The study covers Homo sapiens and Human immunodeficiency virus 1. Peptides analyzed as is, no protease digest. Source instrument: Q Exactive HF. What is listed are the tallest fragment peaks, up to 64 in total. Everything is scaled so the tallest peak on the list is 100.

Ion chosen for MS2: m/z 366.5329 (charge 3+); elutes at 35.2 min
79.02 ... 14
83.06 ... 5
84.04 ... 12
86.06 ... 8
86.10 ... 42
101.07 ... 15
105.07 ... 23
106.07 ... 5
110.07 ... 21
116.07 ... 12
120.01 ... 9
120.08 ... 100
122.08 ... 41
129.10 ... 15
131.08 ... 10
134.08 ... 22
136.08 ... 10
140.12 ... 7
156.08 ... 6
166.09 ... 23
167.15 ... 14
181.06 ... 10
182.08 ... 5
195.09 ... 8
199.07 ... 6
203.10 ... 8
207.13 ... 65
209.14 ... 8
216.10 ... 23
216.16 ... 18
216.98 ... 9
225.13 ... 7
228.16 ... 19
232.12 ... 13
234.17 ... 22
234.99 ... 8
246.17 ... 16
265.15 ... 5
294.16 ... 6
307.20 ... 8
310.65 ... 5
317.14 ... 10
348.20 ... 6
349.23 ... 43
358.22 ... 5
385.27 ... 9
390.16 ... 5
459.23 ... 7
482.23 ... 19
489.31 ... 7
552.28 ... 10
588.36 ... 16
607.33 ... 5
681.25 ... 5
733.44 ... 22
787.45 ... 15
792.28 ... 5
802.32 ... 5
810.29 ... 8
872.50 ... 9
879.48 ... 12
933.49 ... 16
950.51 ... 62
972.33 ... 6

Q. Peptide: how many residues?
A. Number of residues: 9.

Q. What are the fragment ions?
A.
mz,ion
182.08,y1
482.23,y4
879.48,y7
950.51,y8
933.49,y8-NH3
84.04,imm(Q-NH3)
86.10,imm(L/I)
101.07,imm(Q)
120.08,imm(F)
136.08,imm(Y)

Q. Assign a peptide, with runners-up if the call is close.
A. FARQLGSRY - fairly high